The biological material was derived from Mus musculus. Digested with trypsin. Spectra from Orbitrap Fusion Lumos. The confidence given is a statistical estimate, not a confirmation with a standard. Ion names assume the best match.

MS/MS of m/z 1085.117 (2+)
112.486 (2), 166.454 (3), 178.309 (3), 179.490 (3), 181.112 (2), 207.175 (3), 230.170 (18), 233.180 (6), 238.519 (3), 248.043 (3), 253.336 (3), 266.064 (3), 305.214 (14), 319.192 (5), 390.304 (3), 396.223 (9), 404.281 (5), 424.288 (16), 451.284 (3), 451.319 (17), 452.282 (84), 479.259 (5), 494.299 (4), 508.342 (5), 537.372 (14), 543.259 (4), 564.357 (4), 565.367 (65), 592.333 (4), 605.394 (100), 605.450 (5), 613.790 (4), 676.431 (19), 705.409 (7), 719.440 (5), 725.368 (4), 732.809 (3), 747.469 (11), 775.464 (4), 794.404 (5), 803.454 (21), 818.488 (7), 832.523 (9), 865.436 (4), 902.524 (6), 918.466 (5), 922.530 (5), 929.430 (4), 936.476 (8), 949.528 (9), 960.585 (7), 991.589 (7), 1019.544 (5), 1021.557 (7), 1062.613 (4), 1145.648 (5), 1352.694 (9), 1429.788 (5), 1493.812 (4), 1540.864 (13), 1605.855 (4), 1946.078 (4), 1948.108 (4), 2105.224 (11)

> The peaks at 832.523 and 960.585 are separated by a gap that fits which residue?
The step is 128.062; glutamine (Q) has residue mass 128.059 and matches it.

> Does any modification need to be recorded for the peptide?
Yes, the peptide has a TMTpro tag on the N-terminus, oxidation on M7 and a TMTpro tag on K15.

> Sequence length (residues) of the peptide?
15 residues.

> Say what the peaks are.
451.319 y1 +K[+304.2071] | 508.342 y2 +G | 605.394 y3 +P | 676.431 y4 +A | 747.469 y5 +A | 949.528 y7 +SD | 1062.613 y8 +L | 452.282 b1 +[+304.2071]-F | 565.367 b2 +I | 719.440 b4 +PG | 832.523 b5 +L | 960.585 b6 +Q | 1145.648 y9-CH4SO | 1540.864 y13-CH4SO | 424.288 a1 | 537.372 a2 | 396.223 int. PGLQ | 543.259 int. PGLQM[+15.9949] | 305.214 intact tag

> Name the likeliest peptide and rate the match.
[+304.2071]-FIPGLQM[+15.9949]LSDAAPGK[+304.2071] (confidence 99%)

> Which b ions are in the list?
b1, b2, b4, b5 and b6.

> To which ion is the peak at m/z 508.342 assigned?
The ion observed at m/z 508.342 is y2. It represents the last 2 residues (GK), charge 1+.